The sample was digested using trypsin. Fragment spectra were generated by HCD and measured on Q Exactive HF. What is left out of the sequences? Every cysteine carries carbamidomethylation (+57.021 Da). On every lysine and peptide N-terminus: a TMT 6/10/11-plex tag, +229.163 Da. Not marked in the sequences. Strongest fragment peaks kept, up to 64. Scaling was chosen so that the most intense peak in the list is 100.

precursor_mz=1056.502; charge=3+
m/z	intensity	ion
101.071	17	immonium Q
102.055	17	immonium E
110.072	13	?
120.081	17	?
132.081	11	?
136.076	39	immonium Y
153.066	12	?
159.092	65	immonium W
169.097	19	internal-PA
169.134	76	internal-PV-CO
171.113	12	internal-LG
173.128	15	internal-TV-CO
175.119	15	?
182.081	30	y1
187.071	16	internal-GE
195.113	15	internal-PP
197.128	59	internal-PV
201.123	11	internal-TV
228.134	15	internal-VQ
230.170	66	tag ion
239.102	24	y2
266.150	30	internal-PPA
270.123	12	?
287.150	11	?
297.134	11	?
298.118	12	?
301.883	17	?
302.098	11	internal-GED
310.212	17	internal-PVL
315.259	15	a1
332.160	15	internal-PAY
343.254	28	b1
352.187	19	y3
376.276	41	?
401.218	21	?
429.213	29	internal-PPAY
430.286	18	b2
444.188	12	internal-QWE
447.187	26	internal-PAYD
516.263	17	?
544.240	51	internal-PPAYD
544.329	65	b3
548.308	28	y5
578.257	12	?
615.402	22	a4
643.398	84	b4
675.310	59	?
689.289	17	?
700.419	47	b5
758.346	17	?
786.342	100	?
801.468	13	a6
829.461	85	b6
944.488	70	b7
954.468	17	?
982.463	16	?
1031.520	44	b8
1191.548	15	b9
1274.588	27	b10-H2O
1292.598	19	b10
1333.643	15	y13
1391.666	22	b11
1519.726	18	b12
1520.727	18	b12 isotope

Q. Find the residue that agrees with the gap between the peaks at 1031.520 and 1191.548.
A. That is a gap of 160.028, so it matches cysteine (C) with carbamidomethylation (residue mass 160.031).

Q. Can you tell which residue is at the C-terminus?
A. Tyrosine [Y].

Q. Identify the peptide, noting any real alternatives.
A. ISNVGEDSCTVQWEPPAYDGGQPVLGY
How sure: very strong

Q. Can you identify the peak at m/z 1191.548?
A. Ion: b9. m/z: 1191.548. Corresponds to the first 9 residues (ISNVGEDSC), charge 1+.

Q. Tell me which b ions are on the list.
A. b1, b2, b3, b4, b5, b6, b7, b8, b9, b10, b11 and b12.

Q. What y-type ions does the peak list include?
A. y1, y2, y3, y5 and y13.